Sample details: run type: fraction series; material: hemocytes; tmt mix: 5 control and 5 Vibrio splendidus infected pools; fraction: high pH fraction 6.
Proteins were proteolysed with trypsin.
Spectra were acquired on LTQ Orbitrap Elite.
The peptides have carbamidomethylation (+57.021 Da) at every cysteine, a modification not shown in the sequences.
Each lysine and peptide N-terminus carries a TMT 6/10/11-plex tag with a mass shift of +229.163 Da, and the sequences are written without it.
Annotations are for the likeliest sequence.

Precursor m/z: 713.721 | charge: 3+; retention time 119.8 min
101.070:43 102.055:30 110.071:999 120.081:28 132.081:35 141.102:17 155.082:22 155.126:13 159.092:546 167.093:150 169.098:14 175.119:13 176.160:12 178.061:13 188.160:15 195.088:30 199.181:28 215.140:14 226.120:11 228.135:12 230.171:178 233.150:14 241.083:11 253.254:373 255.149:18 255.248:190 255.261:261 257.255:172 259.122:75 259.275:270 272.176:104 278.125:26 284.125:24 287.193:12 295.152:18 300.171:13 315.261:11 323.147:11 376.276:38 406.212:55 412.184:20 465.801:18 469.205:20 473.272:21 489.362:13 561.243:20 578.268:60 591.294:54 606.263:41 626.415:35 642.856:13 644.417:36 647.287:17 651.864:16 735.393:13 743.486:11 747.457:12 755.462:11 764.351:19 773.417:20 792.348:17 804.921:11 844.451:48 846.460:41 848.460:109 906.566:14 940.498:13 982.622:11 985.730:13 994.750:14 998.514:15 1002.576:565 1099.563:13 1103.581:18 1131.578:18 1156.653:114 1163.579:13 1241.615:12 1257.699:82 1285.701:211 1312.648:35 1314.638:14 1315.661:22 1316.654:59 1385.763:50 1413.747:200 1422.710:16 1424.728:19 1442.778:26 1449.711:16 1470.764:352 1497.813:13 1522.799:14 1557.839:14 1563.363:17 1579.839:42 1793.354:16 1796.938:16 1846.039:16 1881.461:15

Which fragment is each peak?
233.15 y2 +IT; 287.19 b1 +G; 473.27 b2 +W; 1002.58 b5 +KGD; 1156.65 b7 +PG; 1285.70 b8 +E; 1413.75 b9 +Q; 1470.76 b10 +G; 102.06 y1-H2O; 215.14 y2-H2O; 1257.70 a8; 1385.76 a9; 1442.78 a10; 155.08 internal PG; 167.09 internal GH-CO; 195.09 internal GH; 272.18 internal WI-CO; 284.13 internal PGE; 300.17 internal WI; 323.15 internal QGH; 412.18 internal PGEQ; 469.21 internal PGEQG; 606.26 internal PGEQGH; 101.07 imm Q; 110.07 imm H; 159.09 imm W; 230.17 tag ion

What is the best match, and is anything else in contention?
GWKGDPGEQGHWIIT
Assignment confidence: 98%
Other possibilities: -

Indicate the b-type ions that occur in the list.
b1, b2, b5, b7, b8, b9 and b10.